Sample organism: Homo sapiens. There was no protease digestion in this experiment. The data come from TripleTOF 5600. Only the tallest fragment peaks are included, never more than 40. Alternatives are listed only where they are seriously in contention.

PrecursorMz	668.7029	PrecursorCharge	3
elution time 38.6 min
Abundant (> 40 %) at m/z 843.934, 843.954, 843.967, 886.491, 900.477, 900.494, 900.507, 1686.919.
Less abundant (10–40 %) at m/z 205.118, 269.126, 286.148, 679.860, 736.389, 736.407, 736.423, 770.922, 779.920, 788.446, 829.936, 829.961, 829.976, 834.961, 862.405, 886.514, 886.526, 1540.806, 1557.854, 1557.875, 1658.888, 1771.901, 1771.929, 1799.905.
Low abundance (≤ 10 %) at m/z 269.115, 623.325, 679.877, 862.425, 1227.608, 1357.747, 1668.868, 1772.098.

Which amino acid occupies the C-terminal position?
Serine (S)

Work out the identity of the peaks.
y2 at 205.118 | b2 at 286.148 | b7 at 862.405 | b10^2 at 623.325 | b11^2 at 679.860 | b12^2 at 736.407 | b13^2 at 779.920 | b14 at 1686.919 | b14^2 at 843.954 | b15^2 at 900.494 | b2-NH3 at 269.126 | b10-H2O at 1227.608 | b13-H2O at 1540.806 | b13-H2O^2 at 770.922 | b14-H2O at 1668.868 | b14-H2O^2 at 834.961

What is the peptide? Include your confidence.
ERPTYTNLNRLISQIVS
Match confidence: near certain